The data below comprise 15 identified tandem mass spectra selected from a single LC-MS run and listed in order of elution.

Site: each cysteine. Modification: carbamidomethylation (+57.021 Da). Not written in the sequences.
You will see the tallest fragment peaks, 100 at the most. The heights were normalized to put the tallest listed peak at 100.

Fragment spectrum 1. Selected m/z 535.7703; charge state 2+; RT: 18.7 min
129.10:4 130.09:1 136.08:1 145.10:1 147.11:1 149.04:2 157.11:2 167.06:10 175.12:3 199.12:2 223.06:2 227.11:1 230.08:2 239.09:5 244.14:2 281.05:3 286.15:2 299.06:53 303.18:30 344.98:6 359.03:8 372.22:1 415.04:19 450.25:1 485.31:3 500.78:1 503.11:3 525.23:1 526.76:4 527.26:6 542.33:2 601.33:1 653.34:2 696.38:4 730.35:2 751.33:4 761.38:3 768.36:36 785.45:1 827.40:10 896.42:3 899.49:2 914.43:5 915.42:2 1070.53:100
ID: RSPPSGADQR
Match confidence: near certain
Next best: n/a
Share of listed intensity explained: 59%
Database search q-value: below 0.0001
Fragment ions:
y1 175.12
y2 303.18
y7 730.35
y8 827.40
y9 914.43
b2 244.14
b7 653.34
b8 768.36
b9 896.42
y1-H2O 157.11
y2-NH3 286.15
b2-NH3 227.11
b8-NH3 751.33
precursor-H2O++ 526.76
precursor-NH3++ 527.26
precursor 1070.53
internal PPSGAD 525.23

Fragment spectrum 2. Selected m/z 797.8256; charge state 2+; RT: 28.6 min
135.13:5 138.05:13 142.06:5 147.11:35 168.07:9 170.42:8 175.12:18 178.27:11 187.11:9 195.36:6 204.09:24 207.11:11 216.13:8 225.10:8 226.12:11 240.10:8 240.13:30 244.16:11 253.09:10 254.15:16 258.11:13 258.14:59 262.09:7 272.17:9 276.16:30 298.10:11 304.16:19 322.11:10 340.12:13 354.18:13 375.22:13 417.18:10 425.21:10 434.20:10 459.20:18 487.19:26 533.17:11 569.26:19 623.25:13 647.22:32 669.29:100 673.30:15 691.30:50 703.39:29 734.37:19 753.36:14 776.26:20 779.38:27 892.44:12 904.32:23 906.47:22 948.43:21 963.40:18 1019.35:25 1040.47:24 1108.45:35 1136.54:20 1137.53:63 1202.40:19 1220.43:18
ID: FSDHCEQDNSVEK
Match confidence: near certain
Next best: n/a
Share of listed intensity explained: 36%
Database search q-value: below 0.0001
Fragment ions:
y1 147.11
y2 276.16
y3 375.22
y8 948.43
y9 1108.45
y10++ 623.25
b4 487.19
b5 647.22
b6 776.26
b7 904.32
b8 1019.35
b10 1220.43
y2-H2O 258.14
b10-H2O 1202.40
a2 207.11
a4 459.20
internal SDH 340.12
internal CEQD 533.17

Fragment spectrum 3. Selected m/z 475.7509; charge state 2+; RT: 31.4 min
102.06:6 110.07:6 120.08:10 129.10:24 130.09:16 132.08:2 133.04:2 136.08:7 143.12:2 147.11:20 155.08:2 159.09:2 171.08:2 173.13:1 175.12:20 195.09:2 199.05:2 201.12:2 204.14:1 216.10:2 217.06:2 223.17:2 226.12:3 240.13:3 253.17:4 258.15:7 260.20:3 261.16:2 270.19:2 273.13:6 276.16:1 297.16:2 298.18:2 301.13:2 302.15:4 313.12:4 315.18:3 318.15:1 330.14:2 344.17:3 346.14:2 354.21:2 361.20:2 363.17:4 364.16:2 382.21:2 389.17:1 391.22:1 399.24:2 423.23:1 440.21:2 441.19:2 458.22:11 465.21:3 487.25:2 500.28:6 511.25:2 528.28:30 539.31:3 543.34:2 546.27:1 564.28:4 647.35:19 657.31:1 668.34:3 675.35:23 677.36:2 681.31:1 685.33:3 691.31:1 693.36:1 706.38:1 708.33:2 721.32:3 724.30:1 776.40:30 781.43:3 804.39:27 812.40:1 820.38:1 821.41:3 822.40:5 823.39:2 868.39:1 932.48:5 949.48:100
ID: LREEFEK
Match confidence: near certain
Next best: n/a
Share of listed intensity explained: 46%
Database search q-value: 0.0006
Fragment ions:
y1 147.11
y2 276.16
y3 423.23
y5 681.31
b2 270.19
b3 399.24
b4 528.28
b5 675.35
b6 804.39
y1-H2O 129.10
y1-NH3 130.09
y2-H2O 258.15
y6-NH3 820.38
b2-NH3 253.17
b3-NH3 382.21
b4-NH3 511.25
a4 500.28
a5 647.35
a6 776.40
imm(E) 102.06
imm(F) 120.08

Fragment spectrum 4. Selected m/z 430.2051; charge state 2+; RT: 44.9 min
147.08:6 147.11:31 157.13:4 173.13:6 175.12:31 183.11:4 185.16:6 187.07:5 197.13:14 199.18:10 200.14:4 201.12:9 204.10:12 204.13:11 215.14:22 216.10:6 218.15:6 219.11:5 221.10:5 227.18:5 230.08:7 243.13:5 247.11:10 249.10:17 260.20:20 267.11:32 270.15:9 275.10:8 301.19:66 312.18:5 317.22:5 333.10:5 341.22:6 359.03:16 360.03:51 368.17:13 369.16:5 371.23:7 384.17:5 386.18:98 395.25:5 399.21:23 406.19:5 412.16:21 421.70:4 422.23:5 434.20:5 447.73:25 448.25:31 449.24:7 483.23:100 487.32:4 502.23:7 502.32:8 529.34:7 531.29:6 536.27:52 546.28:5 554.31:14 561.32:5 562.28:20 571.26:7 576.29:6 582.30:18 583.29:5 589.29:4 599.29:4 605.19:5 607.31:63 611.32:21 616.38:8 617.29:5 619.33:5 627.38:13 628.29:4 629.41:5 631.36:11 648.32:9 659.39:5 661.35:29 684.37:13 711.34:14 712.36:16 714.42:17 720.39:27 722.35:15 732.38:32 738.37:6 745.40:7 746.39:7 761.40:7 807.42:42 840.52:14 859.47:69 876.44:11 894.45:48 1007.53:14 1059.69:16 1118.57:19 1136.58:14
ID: M[+15.9949]TYFPGK
Match confidence: very likely
Next best: n/a
Share of listed intensity explained: 9%
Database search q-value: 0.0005
Fragment ions:
y1 147.11
y2 204.13
y3 301.19
y5 611.32
y6 712.36
Likely also present: RGGDPVELSSLAHSHR/4 at m/z 430.22, with y1 175.12, y2 312.18, b4 386.18, y3 399.21, b5 483.23, y4 536.27, b6 582.30, y5 607.31, b7 711.34, y6 720.39, y7 807.42, y8 894.45, y9 1007.53, y10 1136.58

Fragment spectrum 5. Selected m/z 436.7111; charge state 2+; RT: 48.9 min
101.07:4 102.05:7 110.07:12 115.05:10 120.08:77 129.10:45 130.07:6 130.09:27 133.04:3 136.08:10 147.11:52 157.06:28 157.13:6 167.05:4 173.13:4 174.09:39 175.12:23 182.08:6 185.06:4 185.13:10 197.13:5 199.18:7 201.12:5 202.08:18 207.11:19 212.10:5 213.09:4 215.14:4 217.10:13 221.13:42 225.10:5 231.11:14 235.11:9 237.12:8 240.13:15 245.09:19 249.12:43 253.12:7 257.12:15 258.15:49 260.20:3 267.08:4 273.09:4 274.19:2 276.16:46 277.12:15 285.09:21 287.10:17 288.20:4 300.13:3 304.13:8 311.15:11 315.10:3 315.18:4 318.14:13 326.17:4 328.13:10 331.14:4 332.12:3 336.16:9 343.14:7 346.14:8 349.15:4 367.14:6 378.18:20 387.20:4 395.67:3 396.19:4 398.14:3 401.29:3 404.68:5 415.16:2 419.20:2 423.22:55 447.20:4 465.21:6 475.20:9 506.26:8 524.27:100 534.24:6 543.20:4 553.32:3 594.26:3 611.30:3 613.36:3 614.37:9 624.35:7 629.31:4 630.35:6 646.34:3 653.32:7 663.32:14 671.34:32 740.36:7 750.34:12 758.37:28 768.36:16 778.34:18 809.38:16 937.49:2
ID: NSFTFEK
Match confidence: near certain
Next best: n/a
Share of listed intensity explained: 59%
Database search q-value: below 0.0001
Fragment ions:
y1 147.11
y2 276.16
y3 423.22
y4 524.27
y5 671.34
y6 758.37
b2 202.08
b3 349.15
y1-H2O 129.10
y1-NH3 130.09
y2-H2O 258.15
y4-H2O 506.26
y5-H2O 653.32
y6-H2O 740.36
b2-NH3 185.06
b3-H2O 331.14
b3-NH3 332.12
a2 174.09
internal SF-CO 207.11
internal SF-H2O 217.10
internal FT-CO 221.13
internal FT-H2O 231.11
internal SF 235.11
internal FT 249.12
internal FE 277.12
internal SFT-H2O 318.14
internal SFT 336.16
imm(E) 102.05
imm(F) 120.08

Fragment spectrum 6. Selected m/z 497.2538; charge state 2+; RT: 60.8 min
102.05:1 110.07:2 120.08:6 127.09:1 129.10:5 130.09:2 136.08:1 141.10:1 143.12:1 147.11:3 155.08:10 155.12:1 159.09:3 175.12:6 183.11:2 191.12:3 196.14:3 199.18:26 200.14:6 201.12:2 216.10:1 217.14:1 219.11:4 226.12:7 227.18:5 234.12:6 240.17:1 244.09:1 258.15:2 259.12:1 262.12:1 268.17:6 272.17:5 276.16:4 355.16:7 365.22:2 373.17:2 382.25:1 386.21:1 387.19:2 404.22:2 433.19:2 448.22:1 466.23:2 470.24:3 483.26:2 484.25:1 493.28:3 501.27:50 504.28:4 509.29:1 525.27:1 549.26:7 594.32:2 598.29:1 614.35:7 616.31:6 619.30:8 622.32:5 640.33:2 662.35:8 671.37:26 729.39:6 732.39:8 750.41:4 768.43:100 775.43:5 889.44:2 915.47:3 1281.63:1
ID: NFIDTVER
Match confidence: very likely
Next best: n/a
Share of listed intensity explained: 10%
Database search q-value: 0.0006
Fragment ions:
y1 175.12
y4 504.28
y5 619.30
y6 732.39
b2 262.12
y3-NH3 386.21
a2 234.12
imm(E) 102.05
imm(F) 120.08

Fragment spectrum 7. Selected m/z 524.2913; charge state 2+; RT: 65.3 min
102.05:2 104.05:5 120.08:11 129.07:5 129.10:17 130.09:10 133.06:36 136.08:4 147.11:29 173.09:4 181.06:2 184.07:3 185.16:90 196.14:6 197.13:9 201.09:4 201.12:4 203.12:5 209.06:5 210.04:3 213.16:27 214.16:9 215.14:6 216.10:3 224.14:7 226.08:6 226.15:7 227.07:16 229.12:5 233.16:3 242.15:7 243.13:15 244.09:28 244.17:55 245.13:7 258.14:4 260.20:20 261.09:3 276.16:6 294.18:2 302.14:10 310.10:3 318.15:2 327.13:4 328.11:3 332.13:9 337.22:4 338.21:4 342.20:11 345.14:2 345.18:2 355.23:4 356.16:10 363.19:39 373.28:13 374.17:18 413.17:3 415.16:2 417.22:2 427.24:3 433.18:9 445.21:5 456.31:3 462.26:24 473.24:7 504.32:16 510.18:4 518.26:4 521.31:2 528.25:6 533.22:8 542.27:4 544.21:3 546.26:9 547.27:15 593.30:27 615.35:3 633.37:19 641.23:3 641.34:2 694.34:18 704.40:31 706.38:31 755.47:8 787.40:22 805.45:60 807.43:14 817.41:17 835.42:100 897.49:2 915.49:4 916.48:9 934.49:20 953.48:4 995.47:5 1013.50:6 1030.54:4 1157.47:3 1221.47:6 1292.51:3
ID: LVELMVSEK
Match confidence: near certain
Next best: n/a
Share of listed intensity explained: 43%
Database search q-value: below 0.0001
Fragment ions:
y1 147.11
y2 276.16
y3 363.19
y4 462.26
y5 593.30
y6 706.38
y7 835.42
y8 934.49
b2 213.16
b3 342.20
y1-H2O 129.10
y1-NH3 130.09
y2-H2O 258.14
y3-H2O 345.18
y7-H2O 817.41
y8-H2O 916.48
a2 185.16
internal MVS 318.15
internal ELM-H2O 356.16
internal ELM 374.17
internal VELM 473.24
imm(E) 102.05
imm(M) 104.05
Likely also present: DQTAEMLLK/2 at m/z 524.77, with b2 244.09, y2 260.20, b3 345.14, y3 373.28, y4 504.32, y5 633.37, y6 704.40, y7 805.45

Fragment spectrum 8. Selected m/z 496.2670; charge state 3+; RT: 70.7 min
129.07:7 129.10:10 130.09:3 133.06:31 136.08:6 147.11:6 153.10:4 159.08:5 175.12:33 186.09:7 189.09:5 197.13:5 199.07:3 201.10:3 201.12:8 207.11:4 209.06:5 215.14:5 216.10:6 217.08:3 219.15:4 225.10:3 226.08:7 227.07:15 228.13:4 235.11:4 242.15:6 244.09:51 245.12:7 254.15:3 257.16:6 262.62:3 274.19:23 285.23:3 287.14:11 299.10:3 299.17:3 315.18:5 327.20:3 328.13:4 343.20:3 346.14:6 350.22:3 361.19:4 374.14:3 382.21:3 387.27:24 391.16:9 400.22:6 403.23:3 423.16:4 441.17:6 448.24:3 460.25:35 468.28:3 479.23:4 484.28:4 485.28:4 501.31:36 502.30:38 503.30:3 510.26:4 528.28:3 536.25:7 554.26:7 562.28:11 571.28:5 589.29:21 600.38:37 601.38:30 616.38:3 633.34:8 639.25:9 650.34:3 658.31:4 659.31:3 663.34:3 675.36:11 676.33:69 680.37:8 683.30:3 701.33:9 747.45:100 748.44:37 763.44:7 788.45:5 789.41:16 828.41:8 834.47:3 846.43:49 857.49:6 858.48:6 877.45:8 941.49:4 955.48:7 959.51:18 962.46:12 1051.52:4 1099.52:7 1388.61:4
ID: GALTGQLGLSEGEVR
Match confidence: near certain
Next best: n/a
Share of listed intensity explained: 31%
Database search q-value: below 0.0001
Fragment ions:
y1 175.12
y2 274.19
y3 403.23
y4 460.25
y5 589.29
y6 676.33
y7 789.41
y8 846.43
y9 959.51
b2 129.07
b3 242.15
b4 343.20
b5 400.22
b6 528.28
y2-NH3 257.16
y5-H2O 571.28
y6-H2O 658.31
y6-NH3 659.31
b5-H2O 382.21
b6-H2O 510.26
b8-H2O 680.37
internal TGQ 287.14
internal GQL 299.17
Likely also present: SHDTIFLINDSVK/3 at m/z 496.93, with y1 147.11, b2 225.10, b4 441.17, y4 448.24, b5 554.26, y5 562.28, y6 675.36, b6 701.33, y7 788.45

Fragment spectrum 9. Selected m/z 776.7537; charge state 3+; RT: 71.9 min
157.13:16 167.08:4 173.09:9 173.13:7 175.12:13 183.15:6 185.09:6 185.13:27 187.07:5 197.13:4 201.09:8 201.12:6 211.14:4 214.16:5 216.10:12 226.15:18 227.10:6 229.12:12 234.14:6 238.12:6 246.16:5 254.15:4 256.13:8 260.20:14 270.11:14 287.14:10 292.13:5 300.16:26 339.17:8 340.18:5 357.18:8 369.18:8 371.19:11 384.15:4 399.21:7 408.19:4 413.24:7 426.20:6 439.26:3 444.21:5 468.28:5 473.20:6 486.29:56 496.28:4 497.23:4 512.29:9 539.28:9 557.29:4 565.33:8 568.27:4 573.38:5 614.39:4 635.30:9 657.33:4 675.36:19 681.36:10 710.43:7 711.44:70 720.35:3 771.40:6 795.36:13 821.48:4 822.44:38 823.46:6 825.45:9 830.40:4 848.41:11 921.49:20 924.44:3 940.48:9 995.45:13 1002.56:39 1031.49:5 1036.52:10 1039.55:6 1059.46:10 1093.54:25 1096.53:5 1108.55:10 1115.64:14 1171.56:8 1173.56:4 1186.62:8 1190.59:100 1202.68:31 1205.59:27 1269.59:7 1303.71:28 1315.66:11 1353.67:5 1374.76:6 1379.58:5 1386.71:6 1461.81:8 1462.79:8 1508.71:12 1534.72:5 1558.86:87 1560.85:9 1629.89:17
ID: LALDASQAPSATSIYQPKPEIK
Match confidence: near certain
Next best: n/a
Share of listed intensity explained: 44%
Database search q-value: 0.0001
Fragment ions:
y2 260.20
y4 486.29
y5 614.39
y6 711.44
y8 1002.56
y9 1115.64
y10 1202.68
y11 1303.71
y12 1374.76
y13 1461.81
y14 1558.86
y15 1629.89
b2 185.13
b4 413.24
y4-H2O 468.28
y7-H2O 821.48
y14-NH3++ 771.40
b7-H2O 681.36
b12-H2O 1108.55
a2 157.13
internal APS-H2O 238.12
internal APS 256.13
internal ASQ 287.14
internal ALD 300.16
internal PSAT 357.18
internal ALDA 371.19
internal PSATS 444.21
internal PSATSI 557.29
internal PKPEI 565.33

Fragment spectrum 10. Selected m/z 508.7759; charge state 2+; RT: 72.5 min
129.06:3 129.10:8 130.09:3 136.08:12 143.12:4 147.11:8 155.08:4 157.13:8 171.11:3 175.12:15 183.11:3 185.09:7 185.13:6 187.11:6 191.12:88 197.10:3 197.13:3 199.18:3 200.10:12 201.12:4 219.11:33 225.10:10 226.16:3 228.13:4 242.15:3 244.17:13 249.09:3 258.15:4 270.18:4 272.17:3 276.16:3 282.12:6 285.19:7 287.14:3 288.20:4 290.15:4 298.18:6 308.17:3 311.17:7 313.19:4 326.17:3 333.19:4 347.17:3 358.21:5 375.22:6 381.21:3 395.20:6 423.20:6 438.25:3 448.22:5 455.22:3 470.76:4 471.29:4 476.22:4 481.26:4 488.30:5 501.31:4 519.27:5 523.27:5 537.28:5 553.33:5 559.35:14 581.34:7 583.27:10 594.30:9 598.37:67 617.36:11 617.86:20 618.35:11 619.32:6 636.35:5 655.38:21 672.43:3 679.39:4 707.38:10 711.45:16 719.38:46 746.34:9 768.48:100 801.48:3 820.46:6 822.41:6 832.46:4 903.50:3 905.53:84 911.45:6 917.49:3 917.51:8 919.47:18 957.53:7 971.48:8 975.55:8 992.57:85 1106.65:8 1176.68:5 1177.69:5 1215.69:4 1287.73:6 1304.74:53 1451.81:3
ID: [+42.0106]-AAITM[+15.9949]LNPK
Match confidence: very likely
Next best: n/a
Share of listed intensity explained: 12%
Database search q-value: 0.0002
Fragment ions:
y1 147.11
y2 244.17
y3 358.21
y4 471.29
y6 719.38
y7 832.46
y8 903.50
b2 185.09
b3 298.18
y1-H2O 129.10
y1-NH3 130.09
y2-H2O 226.16
y6-CH4SO 655.38
b4-H2O 381.21
a3 270.18

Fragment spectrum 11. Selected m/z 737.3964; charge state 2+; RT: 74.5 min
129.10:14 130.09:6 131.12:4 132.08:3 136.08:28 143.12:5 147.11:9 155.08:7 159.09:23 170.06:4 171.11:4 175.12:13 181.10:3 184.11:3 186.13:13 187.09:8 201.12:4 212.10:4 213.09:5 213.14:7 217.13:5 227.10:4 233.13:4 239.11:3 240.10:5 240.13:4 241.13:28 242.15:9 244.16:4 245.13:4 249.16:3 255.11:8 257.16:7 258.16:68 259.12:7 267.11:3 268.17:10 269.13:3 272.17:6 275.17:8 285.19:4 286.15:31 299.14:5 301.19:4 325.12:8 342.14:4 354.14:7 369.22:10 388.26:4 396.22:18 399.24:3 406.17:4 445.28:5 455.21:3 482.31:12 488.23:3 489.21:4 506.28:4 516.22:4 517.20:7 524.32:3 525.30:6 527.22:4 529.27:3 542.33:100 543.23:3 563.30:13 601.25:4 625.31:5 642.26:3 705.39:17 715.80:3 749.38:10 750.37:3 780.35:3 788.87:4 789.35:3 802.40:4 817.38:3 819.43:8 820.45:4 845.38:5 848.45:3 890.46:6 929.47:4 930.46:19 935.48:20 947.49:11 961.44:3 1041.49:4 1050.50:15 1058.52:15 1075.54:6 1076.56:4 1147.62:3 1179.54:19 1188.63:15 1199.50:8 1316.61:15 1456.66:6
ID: WVLQQNYPGLQK
Match confidence: near certain
Next best: n/a
Share of listed intensity explained: 51%
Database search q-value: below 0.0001
Fragment ions:
y1 147.11
y2 275.17
y3 388.26
y4 445.28
y5 542.33
y6 705.39
y7 819.43
y8 947.49
y10 1188.63
b2 286.15
b3 399.24
y1-H2O 129.10
y1-NH3 130.09
y2-H2O 257.16
y5-NH3 525.30
y8-NH3 930.46
y9-NH3 1058.52
a2 258.16
internal GL-CO 143.12
internal PG 155.08
internal GL 171.11
internal LQ 242.15
internal PGL 268.17
internal PGLQ 396.22
internal QNY 406.17
imm(Y) 136.08
imm(W) 159.09

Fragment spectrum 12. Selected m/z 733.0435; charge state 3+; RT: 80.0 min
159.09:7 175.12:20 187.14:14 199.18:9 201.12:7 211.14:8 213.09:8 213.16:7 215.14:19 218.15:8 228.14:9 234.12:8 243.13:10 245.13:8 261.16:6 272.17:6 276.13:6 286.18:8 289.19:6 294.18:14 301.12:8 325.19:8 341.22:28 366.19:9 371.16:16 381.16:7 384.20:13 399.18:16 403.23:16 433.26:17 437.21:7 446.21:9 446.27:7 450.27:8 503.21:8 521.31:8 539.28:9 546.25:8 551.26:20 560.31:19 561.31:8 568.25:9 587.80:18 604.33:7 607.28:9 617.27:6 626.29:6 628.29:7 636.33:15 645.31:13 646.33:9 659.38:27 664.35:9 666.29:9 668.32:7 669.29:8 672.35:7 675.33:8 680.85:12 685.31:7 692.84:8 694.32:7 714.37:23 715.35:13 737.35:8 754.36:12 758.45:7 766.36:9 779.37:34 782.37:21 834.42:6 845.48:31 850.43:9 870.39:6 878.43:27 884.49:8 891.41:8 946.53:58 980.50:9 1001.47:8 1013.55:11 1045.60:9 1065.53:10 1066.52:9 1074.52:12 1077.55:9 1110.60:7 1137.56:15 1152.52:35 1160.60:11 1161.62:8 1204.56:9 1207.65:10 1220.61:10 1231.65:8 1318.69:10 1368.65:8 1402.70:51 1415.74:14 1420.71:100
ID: NFHFVHPSADVTSVVNGTIR
Match confidence: near certain
Next best: n/a
Share of listed intensity explained: 28%
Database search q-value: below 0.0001
Fragment ions:
y1 175.12
y4 446.27
y5 560.31
y6 659.38
y7 758.45
y8 845.48
y9 946.53
y10 1045.60
y12 1231.65
y13 1318.69
y14 1415.74
b3 399.18
b4 546.25
b5 645.31
b6 782.37
b10 1152.52
b3-H2O 381.16
b5-NH3 628.29
b10-NH3++ 568.25
a2 234.12
internal SVV 286.18
internal PSAD 371.16
internal HFV 384.20

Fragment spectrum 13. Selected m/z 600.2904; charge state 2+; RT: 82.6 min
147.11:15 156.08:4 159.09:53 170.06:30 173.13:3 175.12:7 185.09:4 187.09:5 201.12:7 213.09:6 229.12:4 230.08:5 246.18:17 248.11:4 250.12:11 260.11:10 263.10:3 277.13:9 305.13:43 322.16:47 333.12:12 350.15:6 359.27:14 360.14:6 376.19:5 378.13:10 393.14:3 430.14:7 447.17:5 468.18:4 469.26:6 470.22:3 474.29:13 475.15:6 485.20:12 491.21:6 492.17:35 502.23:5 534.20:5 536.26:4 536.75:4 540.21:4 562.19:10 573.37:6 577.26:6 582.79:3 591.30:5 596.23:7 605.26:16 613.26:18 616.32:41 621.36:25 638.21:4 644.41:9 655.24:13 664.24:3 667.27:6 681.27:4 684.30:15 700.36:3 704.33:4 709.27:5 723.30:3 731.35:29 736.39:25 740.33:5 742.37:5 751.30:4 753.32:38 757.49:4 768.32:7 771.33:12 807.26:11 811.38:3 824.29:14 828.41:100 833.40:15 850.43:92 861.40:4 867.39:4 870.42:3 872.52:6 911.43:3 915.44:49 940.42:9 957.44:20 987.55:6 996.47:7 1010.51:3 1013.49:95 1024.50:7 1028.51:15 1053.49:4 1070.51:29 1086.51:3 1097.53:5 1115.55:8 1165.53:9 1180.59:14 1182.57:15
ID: WYNDFDIVK
Match confidence: near certain
Next best: n/a
Share of listed intensity explained: 39%
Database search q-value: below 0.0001
Fragment ions:
y1 147.11
y2 246.18
y3 359.27
y4 474.29
y5 621.36
y6 736.39
y7 850.43
y8 1013.49
b2 350.15
y7-NH3 833.40
y8-NH3 996.47
b3-NH3 447.17
b4-NH3 562.19
b5-NH3 709.27
b6-NH3 824.29
a2 322.16
internal FDI 376.19
internal DFD 378.13
internal YND 393.14
internal DFDI 491.21
internal NDFD 492.17
internal YNDF 540.21
imm(W) 159.09
Likely also present: NPDDLATAILR/2 at m/z 599.82, with y1 175.12, y5 573.37, y6 644.41, y7 757.49, y8 872.52, y9 987.55

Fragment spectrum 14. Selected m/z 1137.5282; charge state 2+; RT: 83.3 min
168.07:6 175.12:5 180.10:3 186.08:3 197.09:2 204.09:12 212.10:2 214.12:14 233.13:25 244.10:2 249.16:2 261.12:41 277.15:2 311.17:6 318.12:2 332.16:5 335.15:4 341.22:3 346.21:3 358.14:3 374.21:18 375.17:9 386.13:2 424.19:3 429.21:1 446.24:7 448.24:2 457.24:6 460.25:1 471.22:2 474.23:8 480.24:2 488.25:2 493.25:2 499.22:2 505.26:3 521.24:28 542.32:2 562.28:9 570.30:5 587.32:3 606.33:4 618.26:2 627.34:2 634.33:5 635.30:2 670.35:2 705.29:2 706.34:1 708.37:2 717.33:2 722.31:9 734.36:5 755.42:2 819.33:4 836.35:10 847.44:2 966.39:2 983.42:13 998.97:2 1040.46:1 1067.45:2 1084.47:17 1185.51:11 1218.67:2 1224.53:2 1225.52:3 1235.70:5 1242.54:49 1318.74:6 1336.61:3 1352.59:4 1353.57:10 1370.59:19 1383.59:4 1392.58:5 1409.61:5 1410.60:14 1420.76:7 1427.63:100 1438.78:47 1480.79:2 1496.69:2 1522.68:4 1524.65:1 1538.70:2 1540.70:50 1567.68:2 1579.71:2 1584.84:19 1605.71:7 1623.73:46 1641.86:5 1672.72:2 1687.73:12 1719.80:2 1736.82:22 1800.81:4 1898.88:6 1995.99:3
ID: VNPYIM[+15.9949]IGQGTTFNCGGLCR
Match confidence: near certain
Next best: n/a
Share of listed intensity explained: 74%
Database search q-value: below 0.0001
Fragment ions:
y1 175.12
y2 335.15
y3 448.24
y4 505.26
y5 562.28
y6 722.31
y7 836.35
y8 983.42
y9 1084.47
y10 1185.51
y11 1242.54
y12 1370.59
y13 1427.63
y14 1540.70
y15 1687.73
y16 1800.81
b2 214.12
b3 311.17
b4 474.23
b5 587.32
b6 734.36
b7 847.44
y2-NH3 318.12
y6-NH3 705.29
y7-NH3 819.33
y8-NH3 966.39
y9-NH3 1067.45
y11-H2O 1224.53
y12-H2O 1352.59
y12-NH3 1353.57
y13-H2O 1409.61
y13-NH3 1410.60
y14-H2O 1522.68
y15-CH4SO 1623.73
y16-CH4SO 1736.82
b2-NH3 197.09
b5-NH3 570.30
b6-CH4SO 670.35
b6-NH3 717.33
a4 446.24
internal NP 212.10
internal PY-CO 233.13
internal YI-CO 249.16
internal PY 261.12
internal YI 277.15
internal PYI 374.21
internal NPY 375.17
internal YIM[+15.9949] 424.19
internal PYIM[+15.9949] 521.24
internal PYIM[+15.9949]I 634.33

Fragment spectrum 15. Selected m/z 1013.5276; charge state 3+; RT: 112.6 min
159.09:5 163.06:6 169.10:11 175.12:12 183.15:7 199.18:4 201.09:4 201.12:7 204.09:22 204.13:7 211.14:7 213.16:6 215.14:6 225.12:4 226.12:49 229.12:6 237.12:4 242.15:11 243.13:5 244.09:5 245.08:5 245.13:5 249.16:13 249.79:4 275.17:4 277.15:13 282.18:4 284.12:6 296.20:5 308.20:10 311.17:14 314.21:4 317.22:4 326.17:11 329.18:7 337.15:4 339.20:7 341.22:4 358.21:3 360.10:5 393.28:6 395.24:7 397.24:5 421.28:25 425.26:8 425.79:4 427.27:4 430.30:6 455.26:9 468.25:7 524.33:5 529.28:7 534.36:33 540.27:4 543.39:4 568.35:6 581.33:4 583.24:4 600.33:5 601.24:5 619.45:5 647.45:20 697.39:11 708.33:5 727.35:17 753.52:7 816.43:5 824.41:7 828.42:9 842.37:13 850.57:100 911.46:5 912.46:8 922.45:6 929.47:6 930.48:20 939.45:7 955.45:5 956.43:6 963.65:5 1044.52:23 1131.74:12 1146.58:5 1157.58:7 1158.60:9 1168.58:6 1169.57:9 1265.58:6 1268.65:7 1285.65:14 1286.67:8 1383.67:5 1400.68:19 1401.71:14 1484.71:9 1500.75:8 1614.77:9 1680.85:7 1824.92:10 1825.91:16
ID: GSPQPPFLLEMTYNGCDPAIPPIILIGK
Match confidence: very likely
Next best: n/a
Share of listed intensity explained: 18%
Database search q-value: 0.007
Fragment ions:
y2 204.13
y3 317.22
y4 430.30
y5 543.39
y7 753.52
y8 850.57
y8++ 425.79
y9 963.65
y11 1131.74
y23++ 1286.67
b15-H2O 1614.77

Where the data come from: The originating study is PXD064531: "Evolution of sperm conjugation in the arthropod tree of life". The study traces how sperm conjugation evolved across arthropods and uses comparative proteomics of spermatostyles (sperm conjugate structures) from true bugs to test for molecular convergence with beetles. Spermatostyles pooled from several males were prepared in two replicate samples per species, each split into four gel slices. Protein digestion was performed with trypsin. Source instrument: Orbitrap Fusion Lumos.